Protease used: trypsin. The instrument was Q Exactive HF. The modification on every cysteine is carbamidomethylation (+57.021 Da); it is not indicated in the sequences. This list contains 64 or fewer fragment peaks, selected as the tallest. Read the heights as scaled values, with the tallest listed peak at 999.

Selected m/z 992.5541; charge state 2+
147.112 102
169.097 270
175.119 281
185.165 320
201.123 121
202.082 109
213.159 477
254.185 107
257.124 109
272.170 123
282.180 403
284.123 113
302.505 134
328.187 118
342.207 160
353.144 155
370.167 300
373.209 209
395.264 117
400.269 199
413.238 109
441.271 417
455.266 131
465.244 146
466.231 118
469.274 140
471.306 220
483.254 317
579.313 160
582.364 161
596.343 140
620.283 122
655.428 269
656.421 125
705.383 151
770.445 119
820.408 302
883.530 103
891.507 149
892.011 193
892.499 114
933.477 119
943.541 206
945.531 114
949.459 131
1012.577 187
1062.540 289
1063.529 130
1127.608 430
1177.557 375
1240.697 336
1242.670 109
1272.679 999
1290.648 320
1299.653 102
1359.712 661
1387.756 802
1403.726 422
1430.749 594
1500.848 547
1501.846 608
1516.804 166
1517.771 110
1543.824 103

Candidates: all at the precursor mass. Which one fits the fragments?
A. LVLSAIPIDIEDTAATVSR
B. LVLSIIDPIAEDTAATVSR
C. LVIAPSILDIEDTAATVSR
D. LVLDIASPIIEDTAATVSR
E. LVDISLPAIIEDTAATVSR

The answer is LVLDIASPIIEDTAATVSR, option D. How many b and y ions does each candidate match? 8 for A, 5 for B, 9 for C, 11 for D and 9 for E.

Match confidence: very high
Peak assignments: {"y1": 175.119, "y7": 705.383, "y8": 820.408, "y9": 949.459, "y10": 1062.540, "y12": 1272.679, "y13": 1359.712, "y14": 1430.749, "y15": 1543.824, "b2": 213.159, "b4": 441.271, "y9-H2O++": 466.231, "y11-H2O++": 579.313, "a2": 185.165, "int. VLD": 328.187, "int. LDIA": 413.238}
Probable co-eluting peptide: NSPAIIFIDELDAIAPKR, 2+, precursor 992.05. Ions: b2 202.082, y3 400.269, y4 471.306, b5 483.254, b6 596.343, y6 655.428, y7 770.445, y8 883.530, y9 1012.577, y10 1127.608, y12 1387.756, y13 1500.848